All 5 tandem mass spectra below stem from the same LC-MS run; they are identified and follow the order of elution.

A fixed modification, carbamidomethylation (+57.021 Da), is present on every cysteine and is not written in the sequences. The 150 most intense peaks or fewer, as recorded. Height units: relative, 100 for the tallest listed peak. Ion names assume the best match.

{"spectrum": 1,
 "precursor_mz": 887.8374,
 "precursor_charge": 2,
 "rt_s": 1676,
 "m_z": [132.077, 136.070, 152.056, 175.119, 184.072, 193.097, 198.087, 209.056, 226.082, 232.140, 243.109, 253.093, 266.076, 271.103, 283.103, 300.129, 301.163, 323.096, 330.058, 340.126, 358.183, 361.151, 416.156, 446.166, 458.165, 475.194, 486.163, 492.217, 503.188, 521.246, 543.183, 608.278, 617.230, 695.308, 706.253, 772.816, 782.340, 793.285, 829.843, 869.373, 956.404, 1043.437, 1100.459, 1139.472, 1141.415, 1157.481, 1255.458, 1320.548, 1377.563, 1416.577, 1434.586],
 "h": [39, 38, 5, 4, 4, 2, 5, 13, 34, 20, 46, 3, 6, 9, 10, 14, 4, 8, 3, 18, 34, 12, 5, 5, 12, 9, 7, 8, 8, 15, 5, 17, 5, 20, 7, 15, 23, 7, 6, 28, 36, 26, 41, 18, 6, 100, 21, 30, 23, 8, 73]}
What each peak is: [(175.12, "y(1)"), (226.08, "b(2)-NH3"), (232.14, "y(2)"), (243.11, "b(2)"), (283.10, "b(3)-NH3"), (300.13, "b(3)"), (301.16, "y(3)-H3PO4"), (340.13, "b(4)-NH3"), (358.18, "y(4)-H3PO4"), (503.19, "b(5)-NH3"), (521.25, "y(5)-H3PO4"), (608.28, "y(6)-H3PO4"), (617.23, "b(7)-NH3"), (695.31, "y(7)-H3PO4"), (706.25, "y(6)"), (782.34, "y(8)-H3PO4"), (793.29, "y(7)"), (869.37, "y(9)-H3PO4"), (956.40, "y(10)-H3PO4"), (1043.44, "y(11)-H3PO4"), (1100.46, "y(12)-H3PO4"), (1141.42, "y(11)"), (1157.48, "y(13)-H3PO4"), (1255.46, "y(13)"), (1320.55, "y(14)-H3PO4"), (1377.56, "y(15)-H3PO4"), (1434.59, "y(16)-H3PO4")]
Call: NQGGYGGSSSSSSYGS[Phospho]GR, near certain
Intensity explained: 73%

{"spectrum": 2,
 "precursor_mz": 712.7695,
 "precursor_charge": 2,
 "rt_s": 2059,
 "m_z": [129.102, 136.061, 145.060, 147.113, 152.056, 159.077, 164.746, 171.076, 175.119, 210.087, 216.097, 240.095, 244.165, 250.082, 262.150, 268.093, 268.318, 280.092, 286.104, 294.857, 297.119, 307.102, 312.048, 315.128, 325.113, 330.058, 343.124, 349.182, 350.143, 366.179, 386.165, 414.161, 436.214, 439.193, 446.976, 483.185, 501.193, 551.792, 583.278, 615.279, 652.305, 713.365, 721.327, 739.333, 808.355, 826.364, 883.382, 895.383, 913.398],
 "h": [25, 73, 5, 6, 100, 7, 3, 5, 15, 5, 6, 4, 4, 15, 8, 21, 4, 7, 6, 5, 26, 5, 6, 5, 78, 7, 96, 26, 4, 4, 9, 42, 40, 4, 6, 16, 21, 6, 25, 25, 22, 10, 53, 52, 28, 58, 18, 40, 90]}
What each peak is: [(145.06, "internal-SG"), (159.08, "internal-AS"), (171.08, "a(2)"), (175.12, "y(1)"), (216.10, "internal-SGA"), (262.15, "y(2)"), (268.09, "b(3)-H2O"), (286.10, "b(3)"), (315.13, "a(4)"), (325.11, "b(4)-H2O"), (343.12, "b(4)"), (349.18, "y(3)"), (386.17, "a(5)"), (414.16, "b(5)"), (436.21, "y(4)"), (483.19, "b(6)-H2O"), (501.19, "b(6)"), (583.28, "y(5)"), (652.31, "y(6)-H3PO4"), (739.33, "y(7)-H3PO4"), (826.36, "y(8)-H3PO4"), (913.40, "y(9)-H3PO4")]
Call: [Gln->pyro-Glu]-QSSGASSSS[Phospho]FSSSR, very likely; or [Gln->pyro-Glu]-QSSGASSS[Phospho]SFSSSR, long shot
The doubt is over which residue is modified.
Intensity explained: 57%

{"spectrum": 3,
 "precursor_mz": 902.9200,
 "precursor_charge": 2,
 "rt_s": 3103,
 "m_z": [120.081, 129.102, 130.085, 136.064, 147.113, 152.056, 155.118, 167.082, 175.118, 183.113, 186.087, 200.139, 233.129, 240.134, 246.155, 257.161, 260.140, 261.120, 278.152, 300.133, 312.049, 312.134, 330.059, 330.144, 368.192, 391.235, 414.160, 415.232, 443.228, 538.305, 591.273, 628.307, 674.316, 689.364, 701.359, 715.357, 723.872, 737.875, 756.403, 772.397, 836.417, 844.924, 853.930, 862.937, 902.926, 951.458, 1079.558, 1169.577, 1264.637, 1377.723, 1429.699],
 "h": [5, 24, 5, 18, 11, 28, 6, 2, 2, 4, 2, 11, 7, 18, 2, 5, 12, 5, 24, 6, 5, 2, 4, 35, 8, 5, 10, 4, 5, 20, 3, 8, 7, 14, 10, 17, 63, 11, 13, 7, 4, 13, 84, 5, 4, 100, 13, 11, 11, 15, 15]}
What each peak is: [(120.08, "imm(F)"), (129.10, "y(1)-H2O"), (130.09, "y(1)-NH3"), (147.11, "y(1)"), (186.09, "internal-GQ"), (233.13, "a(2)"), (257.16, "internal-QK"), (260.14, "y(2)-H2O"), (261.12, "b(2)"), (278.15, "y(2)"), (330.14, "b(3)-H3PO4"), (391.24, "y(3)"), (414.16, "internal-PGGSD"), (443.23, "b(4)-H3PO4"), (538.31, "y(4)"), (628.31, "b(6)-H3PO4"), (689.36, "y(13)(2+)"), (715.36, "b(14)-H3PO4(2+)"), (723.87, "y(14)-H3PO4(2+)"), (756.40, "b(7)-H3PO4"), (772.40, "y(15)-H3PO4(2+)"), (853.93, "parent-H3PO4(2+)"), (951.46, "y(9)"), (1079.56, "y(10)"), (1169.58, "b(12)-H3PO4"), (1264.64, "y(12)"), (1377.72, "y(13)"), (1429.70, "b(14)-H3PO4")]
Call: YPS[Phospho]LGQKPGGSDFLMK, near certain
Intensity explained: 76%; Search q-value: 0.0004

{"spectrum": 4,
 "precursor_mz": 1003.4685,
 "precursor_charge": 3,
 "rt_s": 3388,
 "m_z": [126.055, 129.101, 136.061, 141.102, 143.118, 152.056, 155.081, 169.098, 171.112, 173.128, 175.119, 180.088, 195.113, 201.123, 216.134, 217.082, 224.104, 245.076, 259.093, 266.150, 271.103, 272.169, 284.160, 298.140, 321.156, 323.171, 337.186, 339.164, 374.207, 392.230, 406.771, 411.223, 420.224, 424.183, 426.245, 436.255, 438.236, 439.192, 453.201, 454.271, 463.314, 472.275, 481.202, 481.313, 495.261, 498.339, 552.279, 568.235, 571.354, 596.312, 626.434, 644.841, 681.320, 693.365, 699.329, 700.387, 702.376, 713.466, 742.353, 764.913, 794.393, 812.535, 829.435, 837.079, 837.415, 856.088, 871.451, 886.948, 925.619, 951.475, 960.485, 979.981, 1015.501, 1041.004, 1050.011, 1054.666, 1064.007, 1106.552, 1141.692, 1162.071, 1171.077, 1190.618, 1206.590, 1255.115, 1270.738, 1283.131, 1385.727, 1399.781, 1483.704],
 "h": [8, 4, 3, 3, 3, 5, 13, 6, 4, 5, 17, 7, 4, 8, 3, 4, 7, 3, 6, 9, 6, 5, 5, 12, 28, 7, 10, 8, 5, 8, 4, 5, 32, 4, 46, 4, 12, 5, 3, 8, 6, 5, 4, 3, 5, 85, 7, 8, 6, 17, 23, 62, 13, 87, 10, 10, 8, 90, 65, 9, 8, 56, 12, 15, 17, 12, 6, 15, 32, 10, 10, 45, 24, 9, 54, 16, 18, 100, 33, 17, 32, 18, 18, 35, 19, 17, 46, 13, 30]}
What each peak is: [(141.10, "internal-PA-CO"), (155.08, "internal-GP"), (169.10, "internal-PA"), (173.13, "a(2)"), (175.12, "y(1)"), (201.12, "b(2)"), (216.13, "internal-SK"), (217.08, "internal-ES"), (245.08, "internal-ED"), (259.09, "internal-EE"), (298.14, "internal-PAE"), (406.77, "y(7)(2+)"), (411.22, "internal-PAEL"), (463.31, "y(8)(2+)"), (481.31, "y(4)-NH3"), (498.34, "y(4)"), (552.28, "b(7)-H2O"), (571.35, "y(10)(2+)"), (626.43, "y(5)"), (681.32, "b(8)-H2O"), (699.33, "b(8)"), (700.39, "y(12)(2+)"), (713.47, "y(6)"), (764.91, "y(13)(2+)"), (812.54, "y(7)"), (829.44, "y(14)(2+)"), (886.95, "y(15)(2+)"), (925.62, "y(8)"), (951.48, "y(16)(2+)"), (979.98, "y(17)(2+)"), (1015.50, "y(18)(2+)"), (1050.01, "y(19)-H3PO4(2+)"), (1054.67, "y(9)"), (1106.55, "y(20)-H3PO4(2+)"), (1141.69, "y(10)"), (1171.08, "y(21)-H3PO4(2+)"), (1206.59, "y(22)-H3PO4(2+)"), (1255.12, "y(23)-H3PO4(2+)"), (1270.74, "y(11)"), (1399.78, "y(12)")]
Call: LSGSGPAELS[Phospho]AGEDEEEESELVSKPLLR, near certain
Intensity explained: 54%; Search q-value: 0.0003

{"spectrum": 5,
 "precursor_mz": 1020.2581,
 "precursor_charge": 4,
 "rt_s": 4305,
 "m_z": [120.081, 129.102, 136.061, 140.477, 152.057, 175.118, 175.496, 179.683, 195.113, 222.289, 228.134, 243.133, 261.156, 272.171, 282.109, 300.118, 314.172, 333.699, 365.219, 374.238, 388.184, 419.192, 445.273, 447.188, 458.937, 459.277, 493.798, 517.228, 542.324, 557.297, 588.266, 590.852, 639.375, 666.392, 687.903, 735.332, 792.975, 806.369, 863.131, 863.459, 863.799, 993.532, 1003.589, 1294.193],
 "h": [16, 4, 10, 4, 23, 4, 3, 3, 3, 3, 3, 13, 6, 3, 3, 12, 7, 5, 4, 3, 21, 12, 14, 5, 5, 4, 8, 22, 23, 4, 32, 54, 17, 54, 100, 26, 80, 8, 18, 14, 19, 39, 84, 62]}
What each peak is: [(120.08, "imm(F)"), (175.12, "y(1)"), (195.11, "internal-PP"), (228.13, "internal-QV"), (243.13, "internal-LE"), (314.17, "internal-LEA"), (388.18, "b(3)"), (419.19, "internal-EAFA"), (445.27, "y(8)(2+)"), (458.94, "y(13)(3+)"), (493.80, "y(9)(2+)"), (517.23, "b(4)"), (542.32, "y(10)(2+)"), (588.27, "b(5)"), (590.85, "y(11)(2+)"), (639.38, "y(12)(2+)"), (687.90, "y(13)(2+)"), (735.33, "b(6)"), (792.98, "y(15)(2+)"), (806.37, "b(7)"), (1003.59, "y(19)(2+)"), (1294.19, "y(25)-H3PO4(2+)")]
Call: [Gln->pyro-Glu]-QYLEAFATATASGVPNGEDS[Phospho]PPQVPLPPPPPPPPRPVAR, very likely
Intensity explained: 72%

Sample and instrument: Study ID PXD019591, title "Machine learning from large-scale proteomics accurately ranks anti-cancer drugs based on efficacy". The sample material stems from Homo sapiens. Conditions of this sample: material: cancer cell line. Peptides were produced with trypsin as the protease. What were the spectra measured on? Q Exactive Plus.